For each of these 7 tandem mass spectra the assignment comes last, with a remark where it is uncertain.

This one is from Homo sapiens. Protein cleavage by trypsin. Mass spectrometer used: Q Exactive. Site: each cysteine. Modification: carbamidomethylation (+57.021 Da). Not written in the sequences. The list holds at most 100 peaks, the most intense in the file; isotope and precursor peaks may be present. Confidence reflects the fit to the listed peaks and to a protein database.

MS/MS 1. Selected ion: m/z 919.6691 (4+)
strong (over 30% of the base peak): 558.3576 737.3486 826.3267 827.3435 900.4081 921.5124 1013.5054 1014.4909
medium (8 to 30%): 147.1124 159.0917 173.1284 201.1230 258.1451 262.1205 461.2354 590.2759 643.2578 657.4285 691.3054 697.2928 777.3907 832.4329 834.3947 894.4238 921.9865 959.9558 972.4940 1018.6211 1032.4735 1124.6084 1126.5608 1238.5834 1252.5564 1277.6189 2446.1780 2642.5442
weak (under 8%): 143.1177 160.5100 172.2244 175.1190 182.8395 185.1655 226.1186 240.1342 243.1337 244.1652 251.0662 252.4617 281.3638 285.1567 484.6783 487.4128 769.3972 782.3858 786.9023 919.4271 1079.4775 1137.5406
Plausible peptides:
  HSQTDQEPM(ox)CPVGMNKLWSGYSLLYFEGQEK, probability 50%
  HSQTDQEPMCPVGM(ox)NKLWSGYSLLYFEGQEK, probability 40%
Positional isomers that this scan does not fully resolve.
Peak annotations (first sequence): 147.1124 (y1) | 461.2354 (y4) | 590.2759 (y5) | 737.3486 (y6) | 900.4081 (y7) | 1013.5054 (y8) | 1126.5608 (y9) | 2446.1780 (y21) | 697.2928 (b6) | 826.3267 (b7) | 258.1451 (y2-H2O) | 173.1284 (internal SL-CO) | 201.1230 (internal SL) | 159.0917 (immonium W)

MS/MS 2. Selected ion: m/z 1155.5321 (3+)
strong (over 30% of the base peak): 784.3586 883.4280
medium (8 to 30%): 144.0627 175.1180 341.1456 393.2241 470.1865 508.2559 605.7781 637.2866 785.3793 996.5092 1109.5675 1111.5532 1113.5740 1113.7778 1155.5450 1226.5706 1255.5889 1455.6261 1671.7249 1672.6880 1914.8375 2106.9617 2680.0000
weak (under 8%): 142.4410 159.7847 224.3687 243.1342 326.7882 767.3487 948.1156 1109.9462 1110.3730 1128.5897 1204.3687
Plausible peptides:
  EVPENETPVDTNLIELDTNDDDIVFEDFAR, probability 90%
Elemental formula: C149H226N36O59
Explained intensity: 63%
Cleavages seen: 11 of 29
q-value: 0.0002
Peak annotations: 175.1180 (y1) | 393.2241 (y3) | 508.2559 (y4) | 637.2866 (y5) | 784.3586 (y6) | 883.4280 (y7) | 996.5092 (y8) | 1111.5532 (y9) | 1226.5706 (y10) | 1455.6261 (y12) | 1671.7249 (y14) | 767.3487 (y6-NH3) | 2106.9617 (b19-NH3) | 243.1342 (internal IE) | 341.1456 (internal PEN) | 470.1865 (internal PENE)

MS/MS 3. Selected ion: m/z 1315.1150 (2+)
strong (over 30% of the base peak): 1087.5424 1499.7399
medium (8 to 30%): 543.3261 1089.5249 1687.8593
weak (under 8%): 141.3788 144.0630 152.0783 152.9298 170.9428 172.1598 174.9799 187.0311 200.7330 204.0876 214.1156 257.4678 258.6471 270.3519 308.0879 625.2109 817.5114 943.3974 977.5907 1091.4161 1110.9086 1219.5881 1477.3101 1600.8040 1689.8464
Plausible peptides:
  NDYSYWLSTPALMPMNMAPITGR, probability 60%
Peak annotations: 543.3261 (y5) | 1087.5424 (y10) | 1600.8040 (y15)

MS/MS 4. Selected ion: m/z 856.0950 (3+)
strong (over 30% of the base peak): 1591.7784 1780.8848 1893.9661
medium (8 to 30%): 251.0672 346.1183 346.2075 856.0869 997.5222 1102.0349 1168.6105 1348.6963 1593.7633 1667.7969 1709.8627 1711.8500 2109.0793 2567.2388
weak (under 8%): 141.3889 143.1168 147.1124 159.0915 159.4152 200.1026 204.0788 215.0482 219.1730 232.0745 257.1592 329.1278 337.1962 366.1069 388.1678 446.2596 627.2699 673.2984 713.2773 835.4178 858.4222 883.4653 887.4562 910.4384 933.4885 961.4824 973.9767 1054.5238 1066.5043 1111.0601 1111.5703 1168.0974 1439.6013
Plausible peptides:
  ACNLDVILGFDGSRDQNVFVAQK, probability 90%
Elemental formula: C111H176N32O36S
Explained intensity: 40%
Cleavages seen: 9 of 22
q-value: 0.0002
Peak annotations: 147.1124 (y1) | 346.2075 (y3) | 1348.6963 (y12) | 1667.7969 (y15) | 1780.8848 (y16) | 1893.9661 (y17) | 1054.5238 (y19++) | 1168.0974 (y21++) | 232.0745 (b2) | 346.1183 (b3) | 673.2984 (b6) | 1111.0601 (b20++) | 257.1592 (y2-H2O) | 1593.7633 (y14-NH3) | 1102.0349 (b20-H2O++) | 204.0788 (a2) | 856.0869 (parent+++) | 1111.5703 (b20++ isotope)

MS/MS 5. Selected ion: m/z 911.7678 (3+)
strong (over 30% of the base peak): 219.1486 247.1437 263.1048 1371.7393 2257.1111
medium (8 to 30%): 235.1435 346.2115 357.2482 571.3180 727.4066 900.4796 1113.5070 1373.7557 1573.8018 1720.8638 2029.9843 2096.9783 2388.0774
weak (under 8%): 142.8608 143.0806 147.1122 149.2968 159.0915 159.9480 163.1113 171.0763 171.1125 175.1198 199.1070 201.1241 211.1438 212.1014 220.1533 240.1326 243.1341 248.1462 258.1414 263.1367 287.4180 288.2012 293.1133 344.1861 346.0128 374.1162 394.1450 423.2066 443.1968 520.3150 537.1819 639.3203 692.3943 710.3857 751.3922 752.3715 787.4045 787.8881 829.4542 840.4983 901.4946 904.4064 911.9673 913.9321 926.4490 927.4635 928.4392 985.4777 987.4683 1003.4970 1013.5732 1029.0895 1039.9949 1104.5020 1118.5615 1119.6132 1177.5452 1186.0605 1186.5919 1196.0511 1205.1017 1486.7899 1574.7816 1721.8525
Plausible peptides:
  FVVYEEDMFSDPNFLAHATYPIK, probability 99%
Elemental formula: C129H181N27O37S
Explained intensity: 55%
Cleavages seen: 12 of 22
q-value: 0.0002
Peak annotations: 147.1122 (y1) | 357.2482 (y3) | 520.3150 (y4) | 692.3943 (y6) | 829.4542 (y7) | 1013.5732 (y9) | 1371.7393 (y12) | 1573.8018 (y14) | 787.4045 (y14++) | 1720.8638 (y15) | 926.4490 (y16++) | 2388.0774 (y20) | 247.1437 (b2) | 346.2115 (b3) | 1104.5020 (y19-NH3++) | 219.1486 (a2) | 211.1438 (internal PI) | 212.1014 (internal PN) | 235.1435 (internal VY-CO) | 263.1367 (internal VY) | 293.1133 (internal YE) | 374.1162 (internal EED) | 394.1450 (internal DMF) | 537.1819 (internal YEED) | 220.1533 (a2 isotope) | 248.1462 (b2 isotope) | 1721.8525 (y15 isotope)

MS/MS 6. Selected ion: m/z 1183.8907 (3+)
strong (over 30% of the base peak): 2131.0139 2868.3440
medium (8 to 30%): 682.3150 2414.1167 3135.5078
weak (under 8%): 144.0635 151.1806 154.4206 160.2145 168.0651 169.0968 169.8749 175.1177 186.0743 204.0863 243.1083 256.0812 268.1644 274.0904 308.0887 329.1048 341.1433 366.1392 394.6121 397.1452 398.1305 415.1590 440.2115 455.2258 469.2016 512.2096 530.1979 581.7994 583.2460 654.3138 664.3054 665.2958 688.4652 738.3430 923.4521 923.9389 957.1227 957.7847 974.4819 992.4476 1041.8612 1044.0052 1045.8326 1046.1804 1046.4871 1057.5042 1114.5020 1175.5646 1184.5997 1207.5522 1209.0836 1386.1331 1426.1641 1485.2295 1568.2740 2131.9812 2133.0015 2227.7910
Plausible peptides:
  GGQGDPAVPTQQPADPSTPEQQNSPSGSEQFVRR, probability 60%
Peak annotations: 175.1177 (y1) | 581.7994 (y10++) | 923.4521 (y16++) | 2131.0139 (y19) | 2414.1167 (y22) | 2868.3440 (y26) | 3135.5078 (y29) | 243.1083 (b3) | 415.1590 (b5) | 512.2096 (b6) | 583.2460 (b7) | 682.3150 (b8) | 1057.5042 (y19-NH3++) | 1426.1641 (y26-NH3++) | 397.1452 (b5-H2O) | 398.1305 (b5-NH3) | 664.3054 (b8-H2O) | 169.0968 (internal PA) | 268.1644 (internal PAV) | 341.1433 (internal GDPA) | 455.2258 (internal PTQQ)

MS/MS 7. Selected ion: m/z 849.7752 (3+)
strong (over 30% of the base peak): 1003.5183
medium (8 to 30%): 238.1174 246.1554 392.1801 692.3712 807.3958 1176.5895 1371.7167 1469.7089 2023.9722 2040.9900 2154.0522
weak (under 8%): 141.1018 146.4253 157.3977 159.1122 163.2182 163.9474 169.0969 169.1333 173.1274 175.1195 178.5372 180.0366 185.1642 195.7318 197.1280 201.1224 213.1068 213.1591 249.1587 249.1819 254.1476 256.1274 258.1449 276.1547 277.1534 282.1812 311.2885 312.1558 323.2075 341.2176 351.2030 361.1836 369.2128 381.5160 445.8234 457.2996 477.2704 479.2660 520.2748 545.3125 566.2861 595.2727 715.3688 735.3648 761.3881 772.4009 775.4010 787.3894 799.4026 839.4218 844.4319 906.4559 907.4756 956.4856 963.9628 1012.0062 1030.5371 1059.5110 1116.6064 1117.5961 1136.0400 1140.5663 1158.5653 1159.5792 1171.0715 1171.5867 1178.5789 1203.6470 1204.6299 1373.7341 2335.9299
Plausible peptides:
  VTASGPGLSSYGVPASLPVDFAIDAR, probability 90%
Elemental formula: C114H179N29O37
Explained intensity: 59%
Cleavages seen: 11 of 25
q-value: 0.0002
Peak annotations: 175.1195 (y1) | 246.1554 (y2) | 361.1836 (y3) | 692.3712 (y6) | 807.3958 (y7) | 906.4559 (y8) | 1003.5183 (y9) | 1116.6064 (y10) | 1203.6470 (y11) | 1371.7167 (y13) | 201.1224 (b2) | 1176.5895 (b13) | 254.1476 (b3-H2O) | 839.4218 (b10-H2O) | 1059.5110 (b12-H2O) | 1158.5653 (b13-H2O) | 173.1274 (a2) | 141.1018 (internal PA-CO) | 169.0969 (internal PA) | 169.1333 (internal VP-CO) | 197.1280 (internal VP) | 238.1174 (internal PAS-H2O) | 256.1274 (internal PAS) | 258.1449 (internal GLS) | 312.1558 (internal PVD) | 369.2128 (internal PASL)